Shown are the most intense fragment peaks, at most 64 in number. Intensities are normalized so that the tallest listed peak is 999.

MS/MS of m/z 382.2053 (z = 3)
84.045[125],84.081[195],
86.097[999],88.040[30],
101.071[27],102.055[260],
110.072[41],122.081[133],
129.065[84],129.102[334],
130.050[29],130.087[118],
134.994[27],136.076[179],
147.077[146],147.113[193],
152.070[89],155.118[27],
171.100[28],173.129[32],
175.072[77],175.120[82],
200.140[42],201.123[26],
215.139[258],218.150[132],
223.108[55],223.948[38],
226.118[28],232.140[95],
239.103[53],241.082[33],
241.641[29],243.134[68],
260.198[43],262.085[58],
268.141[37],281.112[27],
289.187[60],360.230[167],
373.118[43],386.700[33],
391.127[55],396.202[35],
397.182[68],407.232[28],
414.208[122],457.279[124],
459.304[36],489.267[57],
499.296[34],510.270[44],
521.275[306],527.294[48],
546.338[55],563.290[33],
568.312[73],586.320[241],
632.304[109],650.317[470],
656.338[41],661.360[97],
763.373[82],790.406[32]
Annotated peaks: 147.113 y1 +K, 218.150 y2 +A, 289.187 y3 +A, 489.267 y5 +EA, 414.208 b3 +QRE, 527.294 b4 +I, 656.338 b5 +E, 129.102 y1-18, 130.087 y1-17, 200.140 y2-18, 201.123 y2-17, 268.141 b2-17, 396.202 b3-18, 397.182 b3-17, 510.270 b4-17, 101.071 a1, 499.296 a4, 84.045 immonium E-18, 84.081 immonium K-17, 86.097 immonium L/I, 102.055 immonium E
Likeliest peptide: QREIEEAAAK
Reliability: 0.99
PTMs: none; Monoisotopic mass: 1143.5884 Da; Explained intensity: 44%; Cleavages seen: 6 of 9; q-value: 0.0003; Source protein: Eukaryotic translation initiation factor 3 subunit A (RPG1, P38249); Residues: 857-866; Residues whose order the peaks leave open: Q1-E3, E6-A7

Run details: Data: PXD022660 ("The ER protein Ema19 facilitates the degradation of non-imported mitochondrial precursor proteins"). Species in the dataset: Chlamydomonas reinhardtii and Saccharomyces cerevisiae. Sample details: material: cell lysate; medium: full medium with 2% glucose; extract: GFP-Trap co-immunoprecipitation, on-bead tryptic digest. Protease: trypsin. What were the spectra measured on? Q Exactive HF. Fragment m/z values are singly charged equivalents where a charge could be assigned, and as recorded otherwise.